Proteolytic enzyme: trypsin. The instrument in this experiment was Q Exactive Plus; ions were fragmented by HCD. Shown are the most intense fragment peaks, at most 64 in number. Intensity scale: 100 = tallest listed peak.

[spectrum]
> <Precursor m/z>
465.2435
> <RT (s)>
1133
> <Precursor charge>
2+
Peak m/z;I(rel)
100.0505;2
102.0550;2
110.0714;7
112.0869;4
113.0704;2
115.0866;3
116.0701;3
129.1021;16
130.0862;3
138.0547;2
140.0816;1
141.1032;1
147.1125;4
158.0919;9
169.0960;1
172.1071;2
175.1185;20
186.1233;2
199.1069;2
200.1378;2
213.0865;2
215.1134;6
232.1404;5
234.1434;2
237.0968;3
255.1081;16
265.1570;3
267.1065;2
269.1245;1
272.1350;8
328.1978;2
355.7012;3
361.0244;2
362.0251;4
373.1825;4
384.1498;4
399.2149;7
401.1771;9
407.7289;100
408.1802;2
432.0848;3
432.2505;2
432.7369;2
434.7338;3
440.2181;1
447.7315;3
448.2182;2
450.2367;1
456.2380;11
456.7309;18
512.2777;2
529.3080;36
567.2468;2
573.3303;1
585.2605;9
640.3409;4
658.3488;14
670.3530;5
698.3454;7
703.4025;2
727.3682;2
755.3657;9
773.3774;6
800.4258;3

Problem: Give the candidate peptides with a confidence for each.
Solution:
#1 DREPSLGR (confident)

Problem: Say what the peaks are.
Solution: 102.0550 = imm(E) | 112.0869 = imm(R-NH3) | 158.0919 = y1-NH3+ | 175.1185 = y1+ | 215.1134 = y2-NH3+ | 232.1404 = y2+ | 255.1081 = b2-NH3+ | 265.1570 = y5++ | 272.1350 = b2+ | 328.1978 = y3-NH3+ | 373.1825 = a3+ | 384.1498 = b3-NH3+ | 399.2149 = y7-NH3++ | 401.1771 = b3+ | 407.7289 = y7++ | 432.2505 = y4+ | 456.2380 = p-H2O++ | 456.7309 = p-NH3++ | 512.2777 = y5-NH3+ | 529.3080 = y5+ | 567.2468 = b5-H2O+ | 585.2605 = b5+ | 640.3409 = y6-H2O+ | 658.3488 = y6+ | 670.3530 = a6+ | 698.3454 = b6+ | 727.3682 = a7+ | 755.3657 = b7+

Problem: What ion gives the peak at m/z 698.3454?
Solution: m/z 698.3454 is labelled b6+, which refers to the first 6 residues (DREPSL), charge 1+.